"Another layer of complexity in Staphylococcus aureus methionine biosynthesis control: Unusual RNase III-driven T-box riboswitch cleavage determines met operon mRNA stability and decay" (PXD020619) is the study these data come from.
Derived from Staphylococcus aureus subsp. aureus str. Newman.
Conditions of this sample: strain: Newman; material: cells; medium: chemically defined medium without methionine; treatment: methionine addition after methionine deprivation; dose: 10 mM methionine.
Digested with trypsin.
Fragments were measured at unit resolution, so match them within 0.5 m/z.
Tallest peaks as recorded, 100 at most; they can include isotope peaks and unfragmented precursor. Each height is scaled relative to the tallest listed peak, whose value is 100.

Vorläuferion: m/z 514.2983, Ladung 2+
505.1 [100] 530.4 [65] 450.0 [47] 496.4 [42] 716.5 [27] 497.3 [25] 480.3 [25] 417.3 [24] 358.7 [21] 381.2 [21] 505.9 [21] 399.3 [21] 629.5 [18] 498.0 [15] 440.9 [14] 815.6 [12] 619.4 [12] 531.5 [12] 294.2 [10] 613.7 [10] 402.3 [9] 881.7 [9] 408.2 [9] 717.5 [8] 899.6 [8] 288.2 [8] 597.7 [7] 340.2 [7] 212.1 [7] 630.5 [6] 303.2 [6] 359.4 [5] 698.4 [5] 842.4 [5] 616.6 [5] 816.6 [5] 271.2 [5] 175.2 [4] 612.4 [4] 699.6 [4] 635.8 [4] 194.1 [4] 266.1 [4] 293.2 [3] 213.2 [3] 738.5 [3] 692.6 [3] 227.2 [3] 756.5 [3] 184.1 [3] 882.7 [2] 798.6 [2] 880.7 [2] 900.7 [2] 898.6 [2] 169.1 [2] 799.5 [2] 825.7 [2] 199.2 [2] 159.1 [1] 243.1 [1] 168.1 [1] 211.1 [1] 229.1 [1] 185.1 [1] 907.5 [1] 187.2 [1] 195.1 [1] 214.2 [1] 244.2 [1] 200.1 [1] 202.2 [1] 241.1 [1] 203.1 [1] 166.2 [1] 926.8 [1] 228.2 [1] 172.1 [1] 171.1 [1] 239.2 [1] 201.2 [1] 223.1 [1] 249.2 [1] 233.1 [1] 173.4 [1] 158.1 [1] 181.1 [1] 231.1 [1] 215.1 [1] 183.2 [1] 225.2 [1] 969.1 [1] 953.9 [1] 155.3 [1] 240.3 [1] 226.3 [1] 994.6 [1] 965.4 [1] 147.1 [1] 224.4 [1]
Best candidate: (-17.03)-QTVSVLNRK
Est. probability: 99%
Modified residues: cyclisation to pyroglutamate on the N-terminus | Elemental formula: C44H78N14O14 | Precursor error: -0.1 ppm | Matched intensity: 63% | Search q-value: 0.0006 | Protein match: Coenzyme A disulfide reductase (cdr, A6QFI1) | Location: 89-97 | Order not fixed by the main ion series: Q1-T2
Explained peaks: b2 at 213.2 | b3-H2O at 294.2 | y2 at 303.2 | y6(2+) at 358.7 | b4-H2O at 381.2 | b4 or y3-H2O at 399.3 | y3 at 417.3 | y8-H2O(2+) at 450.0 | b5-H2O at 480.3 | parent-H2O(2+) at 505.1 | y4 at 530.4 | y4 isotope at 531.5 | y5-NH3 at 612.4 | y5 at 629.5 | y5 isotope at 630.5 | y6-H2O at 698.4 | y6 at 716.5 | y6 isotope at 717.5 | y7-NH3 at 798.6 | y7-NH3 isotope at 799.5 | y7 at 815.6 | y7 isotope at 816.6 | b8 at 881.7 | b8 isotope at 882.7 | y8-H2O at 898.6 | y8-NH3 at 899.6 | y8-NH3 isotope at 900.7